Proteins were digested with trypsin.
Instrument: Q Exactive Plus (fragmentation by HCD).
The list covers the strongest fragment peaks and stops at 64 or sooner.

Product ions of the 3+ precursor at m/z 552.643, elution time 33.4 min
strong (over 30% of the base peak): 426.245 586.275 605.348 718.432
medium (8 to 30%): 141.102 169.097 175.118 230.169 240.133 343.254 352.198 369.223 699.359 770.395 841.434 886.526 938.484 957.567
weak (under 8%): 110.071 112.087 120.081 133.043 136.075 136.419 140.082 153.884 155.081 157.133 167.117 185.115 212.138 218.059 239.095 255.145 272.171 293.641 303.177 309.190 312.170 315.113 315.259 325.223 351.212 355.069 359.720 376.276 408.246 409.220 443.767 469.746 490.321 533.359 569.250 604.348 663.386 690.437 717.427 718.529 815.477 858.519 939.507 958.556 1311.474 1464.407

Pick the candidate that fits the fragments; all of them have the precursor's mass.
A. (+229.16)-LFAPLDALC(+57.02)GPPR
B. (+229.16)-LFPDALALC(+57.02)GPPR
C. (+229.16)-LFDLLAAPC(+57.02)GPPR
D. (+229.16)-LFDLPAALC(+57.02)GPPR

Answer: D

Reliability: 0.99
Marked peaks:
112.087  imm. R-NH3
120.081  imm. F
133.043  imm. C(cam)
141.102  int PA-CO
155.081  int GP
169.097  int PA
175.118  y1+
185.115  y3++
218.059  int C(+57.02)G
230.169  tag ion
240.133  int PAA
255.145  y2-NH3+
272.171  y2+
293.641  y5++
315.113  int C(+57.02)GP
315.259  a1+
343.254  b1+
351.212  y3-H2O+
352.198  y3-NH3+
369.223  y3+
409.220  y4-NH3+
426.245  y4+
469.746  y9++
490.321  b2+
569.250  y5-NH3+
586.275  y5+
605.348  b3+
690.437  a4+
699.359  y6+
718.432  b4+
770.395  y7+
815.477  b5+
841.434  y8+
886.526  b6+
938.484  y9+
957.567  b7+